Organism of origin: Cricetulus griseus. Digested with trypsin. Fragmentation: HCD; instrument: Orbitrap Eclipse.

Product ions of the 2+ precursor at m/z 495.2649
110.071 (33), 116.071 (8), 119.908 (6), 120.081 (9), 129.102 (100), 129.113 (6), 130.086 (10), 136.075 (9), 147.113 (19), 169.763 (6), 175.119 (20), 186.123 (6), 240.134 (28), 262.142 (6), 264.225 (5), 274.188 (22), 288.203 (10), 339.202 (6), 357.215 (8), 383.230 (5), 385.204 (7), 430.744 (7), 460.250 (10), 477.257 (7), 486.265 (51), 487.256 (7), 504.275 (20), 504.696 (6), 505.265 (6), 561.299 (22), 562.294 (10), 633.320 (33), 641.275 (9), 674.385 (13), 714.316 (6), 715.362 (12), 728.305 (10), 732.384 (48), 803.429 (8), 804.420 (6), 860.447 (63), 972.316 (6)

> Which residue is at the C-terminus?
Arginine, i.e. R.

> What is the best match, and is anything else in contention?
EKVESELR
Estimated confidence: 90%

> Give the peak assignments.
y1 175.119
y2 288.203
y4 504.275
y5 633.320
y6 732.384
y7 2+ 430.744
b3 357.215
y4-H2O 486.265
y4-NH3 487.256
y6-NH3 715.362
b2-H2O 240.134
b3-H2O 339.202
immonium R 129.113

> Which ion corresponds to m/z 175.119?
That peak, m/z 175.119, is y1: the last residue (R), charge 1+.

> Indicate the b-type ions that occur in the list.
b3.